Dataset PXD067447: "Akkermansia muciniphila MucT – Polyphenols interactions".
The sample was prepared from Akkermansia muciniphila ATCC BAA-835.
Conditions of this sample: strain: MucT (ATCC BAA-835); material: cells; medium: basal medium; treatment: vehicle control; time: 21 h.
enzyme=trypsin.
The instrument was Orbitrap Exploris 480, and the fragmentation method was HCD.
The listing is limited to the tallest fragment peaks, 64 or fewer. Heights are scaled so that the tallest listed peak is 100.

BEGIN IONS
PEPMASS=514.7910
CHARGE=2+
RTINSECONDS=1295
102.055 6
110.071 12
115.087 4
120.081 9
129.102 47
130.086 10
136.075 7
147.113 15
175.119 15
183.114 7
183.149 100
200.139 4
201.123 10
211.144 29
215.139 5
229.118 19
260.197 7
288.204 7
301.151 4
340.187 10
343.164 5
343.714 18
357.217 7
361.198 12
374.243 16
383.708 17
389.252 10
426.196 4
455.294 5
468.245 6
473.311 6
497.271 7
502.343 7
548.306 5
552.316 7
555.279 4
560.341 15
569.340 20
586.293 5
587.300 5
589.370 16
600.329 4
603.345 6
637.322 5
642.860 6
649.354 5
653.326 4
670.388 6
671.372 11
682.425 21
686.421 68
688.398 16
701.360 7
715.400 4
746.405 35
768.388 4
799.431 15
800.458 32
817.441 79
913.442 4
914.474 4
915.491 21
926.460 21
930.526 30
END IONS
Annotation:
y1	175.119
y2	288.204
y3	389.252
y5	589.370
y6	686.421
y6^2	343.714
y7	800.458
y8	915.491
b2	229.118
b3	343.164
a2	201.123
ID: LDNPSLTIR
Certainty: 0.99
Mods: none; Chemical formula: C44H77N13O15; Precursor mass error: +1.2 ppm; Intensity explained: 24%; Bond coverage: 7 of 8; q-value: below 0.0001; Source protein: Riboflavin biosynthesis protein RibD (Amuc_0813, B2UQB1); Location: 213-221